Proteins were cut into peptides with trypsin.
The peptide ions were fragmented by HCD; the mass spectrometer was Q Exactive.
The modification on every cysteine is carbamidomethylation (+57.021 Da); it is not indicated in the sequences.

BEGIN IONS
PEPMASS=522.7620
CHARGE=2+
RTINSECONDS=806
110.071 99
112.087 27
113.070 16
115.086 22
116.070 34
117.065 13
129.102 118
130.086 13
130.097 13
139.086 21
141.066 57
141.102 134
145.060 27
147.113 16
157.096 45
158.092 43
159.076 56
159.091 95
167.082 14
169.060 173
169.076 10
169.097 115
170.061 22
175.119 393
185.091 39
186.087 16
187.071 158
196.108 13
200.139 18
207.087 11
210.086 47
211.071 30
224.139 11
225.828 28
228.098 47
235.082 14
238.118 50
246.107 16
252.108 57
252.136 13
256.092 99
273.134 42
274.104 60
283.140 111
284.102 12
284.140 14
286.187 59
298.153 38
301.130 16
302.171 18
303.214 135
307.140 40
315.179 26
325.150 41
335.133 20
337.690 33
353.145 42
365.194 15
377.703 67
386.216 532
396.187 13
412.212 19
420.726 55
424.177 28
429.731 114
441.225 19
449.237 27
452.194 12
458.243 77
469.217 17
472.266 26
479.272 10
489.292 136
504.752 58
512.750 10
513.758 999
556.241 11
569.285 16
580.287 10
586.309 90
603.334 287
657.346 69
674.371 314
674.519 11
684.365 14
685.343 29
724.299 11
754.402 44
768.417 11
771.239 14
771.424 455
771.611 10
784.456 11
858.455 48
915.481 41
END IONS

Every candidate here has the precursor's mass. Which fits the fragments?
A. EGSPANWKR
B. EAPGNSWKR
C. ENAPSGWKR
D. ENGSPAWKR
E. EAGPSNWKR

Candidate A.

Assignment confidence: 99%
Peak identities:
Imm-R-NH3	112.087
int(GS-CO)	117.065
int(PA-CO)	141.102
int(GS)	145.060
int(SP-CO)	157.096
y1-NH3	158.092
a2	159.076
Imm-W	159.091
int(SP-H2O)	167.082
b2-H2O	169.060
int(PA)	169.097
b2-H2O 13C	170.061
y1	175.119
int(SP)	185.091
int(AN)	186.087
b2	187.071
a3	246.107
b3-H2O	256.092
int(NW-CO)	273.134
b3	274.104
int(PAN)	283.140
y2-NH3	286.187
int(NW)	301.130
y4++	302.171
y2	303.214
int(WK)	315.179
y5++	337.690
b4-H2O	353.145
y6-NH3++	377.703
y6++	386.216
y7-H2O++	420.726
b5-H2O	424.177
y7++	429.731
y8-H2O++	449.237
y8++	458.243
int(PANW)	469.217
y3-NH3	472.266
y3	489.292
precursor-H2O++	513.758
y4-NH3	586.309
y4	603.334
y5-NH3	657.346
y5	674.371
b7-H2O	724.299
y6-NH3	754.402
y6	771.424
y7	858.455
y8	915.481